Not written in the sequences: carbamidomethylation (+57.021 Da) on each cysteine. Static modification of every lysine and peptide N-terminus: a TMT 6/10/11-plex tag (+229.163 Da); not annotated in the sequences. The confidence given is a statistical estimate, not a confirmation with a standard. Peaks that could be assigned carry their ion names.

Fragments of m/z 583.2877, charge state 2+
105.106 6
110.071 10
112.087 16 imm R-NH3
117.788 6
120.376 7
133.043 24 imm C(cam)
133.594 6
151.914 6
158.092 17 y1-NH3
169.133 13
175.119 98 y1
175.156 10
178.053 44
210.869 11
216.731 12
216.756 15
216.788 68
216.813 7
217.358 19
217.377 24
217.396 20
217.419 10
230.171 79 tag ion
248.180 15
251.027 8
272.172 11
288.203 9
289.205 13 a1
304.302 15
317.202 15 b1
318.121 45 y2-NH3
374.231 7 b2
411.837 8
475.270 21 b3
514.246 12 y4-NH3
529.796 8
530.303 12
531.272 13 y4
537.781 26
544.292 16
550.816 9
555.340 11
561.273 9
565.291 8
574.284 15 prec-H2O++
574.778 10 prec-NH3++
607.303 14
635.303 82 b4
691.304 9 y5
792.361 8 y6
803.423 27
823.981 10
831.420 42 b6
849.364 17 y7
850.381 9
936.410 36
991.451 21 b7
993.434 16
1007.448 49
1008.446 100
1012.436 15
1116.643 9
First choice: SGTCPVCR
Confidence: 0.99
Elemental formula: C43[13C]4H81N14[15N]O15S2
Calculated monoisotopic mass: 1164.5583 Da
Bond coverage: 6 of 7
Residues whose order the peaks leave open: P5-V6

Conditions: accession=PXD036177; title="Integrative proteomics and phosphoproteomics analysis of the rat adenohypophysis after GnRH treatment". organism=Rattus norvegicus. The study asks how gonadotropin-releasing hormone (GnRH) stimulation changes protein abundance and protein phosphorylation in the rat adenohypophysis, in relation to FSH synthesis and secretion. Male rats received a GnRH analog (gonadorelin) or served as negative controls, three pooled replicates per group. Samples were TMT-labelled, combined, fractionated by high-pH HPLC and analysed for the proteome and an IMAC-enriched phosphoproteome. Conditions of this sample: material: adenohypophysis; multiplexed conditions: negative control and GnRH (gonadorelin) treated. Proteins were digested with trypsin. Note that the data were acquired on Q Exactive HF with HCD fragmentation.